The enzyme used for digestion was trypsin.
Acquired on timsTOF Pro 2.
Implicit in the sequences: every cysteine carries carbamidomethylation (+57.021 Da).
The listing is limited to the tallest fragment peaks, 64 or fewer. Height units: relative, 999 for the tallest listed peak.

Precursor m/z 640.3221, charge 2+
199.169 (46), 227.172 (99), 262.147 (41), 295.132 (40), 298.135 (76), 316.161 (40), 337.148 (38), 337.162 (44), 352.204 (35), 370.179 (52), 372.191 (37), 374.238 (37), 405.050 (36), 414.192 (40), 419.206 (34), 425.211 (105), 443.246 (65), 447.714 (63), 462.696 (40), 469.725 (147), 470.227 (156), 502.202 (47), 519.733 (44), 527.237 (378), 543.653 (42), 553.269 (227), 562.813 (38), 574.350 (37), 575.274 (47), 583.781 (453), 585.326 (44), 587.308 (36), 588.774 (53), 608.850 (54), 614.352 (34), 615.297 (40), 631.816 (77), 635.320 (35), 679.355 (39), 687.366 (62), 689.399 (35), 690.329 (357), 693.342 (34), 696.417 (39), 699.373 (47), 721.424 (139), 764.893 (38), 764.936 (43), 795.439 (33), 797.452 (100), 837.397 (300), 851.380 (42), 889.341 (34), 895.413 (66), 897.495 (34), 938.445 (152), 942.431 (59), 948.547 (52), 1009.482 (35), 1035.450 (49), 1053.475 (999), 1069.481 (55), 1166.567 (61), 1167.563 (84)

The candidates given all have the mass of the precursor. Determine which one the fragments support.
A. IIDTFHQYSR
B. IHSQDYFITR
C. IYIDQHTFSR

It's A: IIDTFHQYSR. For the b and y ions, the match counts are 14 for A, 4 for B and 4 for C.

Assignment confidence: 0.99
Fragment assignments:
y2 +SR	262.15
y3 +Y	425.21
y4 +Q	553.27
y5 +H	690.33
y6 +F	837.40
y6^2	419.21
y7 +T	938.45
y7^2	469.73
y8 +D	1053.48
y8^2	527.24
y9 +I	1166.57
y9^2	583.78
b2 +II	227.17
b4 +DT	443.25
y8-H2O	1035.45
y9-NH3^2	575.27
prec-NH3^2	631.82
y7^2 M+1	470.23
y9 M+1	1167.56